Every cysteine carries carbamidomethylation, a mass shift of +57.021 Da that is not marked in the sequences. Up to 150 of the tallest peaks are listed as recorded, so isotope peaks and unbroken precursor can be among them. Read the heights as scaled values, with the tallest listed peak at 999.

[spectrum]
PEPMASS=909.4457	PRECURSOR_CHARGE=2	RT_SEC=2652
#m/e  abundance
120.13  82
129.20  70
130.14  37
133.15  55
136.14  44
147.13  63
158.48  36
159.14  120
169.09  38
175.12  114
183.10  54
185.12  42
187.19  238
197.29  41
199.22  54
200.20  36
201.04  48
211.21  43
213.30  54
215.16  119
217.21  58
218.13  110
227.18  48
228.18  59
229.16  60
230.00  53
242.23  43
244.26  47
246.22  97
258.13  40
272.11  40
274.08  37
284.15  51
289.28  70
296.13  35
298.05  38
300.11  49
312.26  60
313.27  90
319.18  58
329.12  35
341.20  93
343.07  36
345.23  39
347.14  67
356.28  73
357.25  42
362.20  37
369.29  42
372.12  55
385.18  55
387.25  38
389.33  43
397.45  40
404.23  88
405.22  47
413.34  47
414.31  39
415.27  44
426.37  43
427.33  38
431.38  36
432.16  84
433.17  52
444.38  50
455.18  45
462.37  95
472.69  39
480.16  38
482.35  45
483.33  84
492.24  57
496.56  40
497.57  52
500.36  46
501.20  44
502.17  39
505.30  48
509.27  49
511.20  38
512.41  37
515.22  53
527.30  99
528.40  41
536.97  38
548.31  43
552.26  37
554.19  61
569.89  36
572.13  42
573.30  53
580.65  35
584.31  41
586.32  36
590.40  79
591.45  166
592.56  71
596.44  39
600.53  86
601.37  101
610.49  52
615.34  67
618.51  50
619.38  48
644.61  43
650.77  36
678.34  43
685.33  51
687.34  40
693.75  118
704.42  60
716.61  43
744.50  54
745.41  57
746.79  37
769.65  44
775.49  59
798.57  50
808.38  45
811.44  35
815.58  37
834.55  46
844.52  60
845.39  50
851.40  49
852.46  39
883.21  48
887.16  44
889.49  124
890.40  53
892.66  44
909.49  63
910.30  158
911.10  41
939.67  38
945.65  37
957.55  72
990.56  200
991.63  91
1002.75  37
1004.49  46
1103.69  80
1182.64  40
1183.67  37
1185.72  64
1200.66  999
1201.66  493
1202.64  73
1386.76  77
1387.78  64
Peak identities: {"175.12": "y1", "246.22": "y2", "462.37": "y4", "591.45": "y5", "704.42": "y6", "775.49": "y7", "889.49": "y8", "990.56": "y9", "1103.69": "y10", "1200.66": "y11", "1386.76": "y12", "215.16": "b2", "272.11": "b3", "432.16": "b4", "228.18": "y2-18", "229.16": "y2-17", "573.30": "y5-18", "1182.64": "y11-18", "187.19": "a2", "244.26": "a3", "404.23": "a4", "590.40": "a5", "159.14": "imm(W)", "592.56": "y5 isotope", "890.40": "y8 isotope", "991.63": "y9 isotope", "1201.66": "y11 isotope", "1387.78": "y12 isotope"}
Call: TLGCWPLTNAIESEAR
Match confidence: 0.99
Precursor error: -0.5 ppm | Cleavages seen: 13 of 15 | From protein: Sulfate adenylyltransferase subunit 2 (cysD, P57499) | Residues: 248-263 | Observed mass: 1816.877 Da

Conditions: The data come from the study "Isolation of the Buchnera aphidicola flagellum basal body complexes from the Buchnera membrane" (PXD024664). organism=Buchnera aphidicola str. APS (Acyrthosiphon pisum). Recorded for this sample: strain: APS (symbiont of Acyrthosiphon pisum); material: Buchnera cells isolated from pea aphids; host: Acyrthosiphon pisum line LSR1, 4th instar. The proteins had been digested by trypsin. For these measurements the instrument was Orbitrap Fusion. Fragment m/z values are accurate only to about 0.5.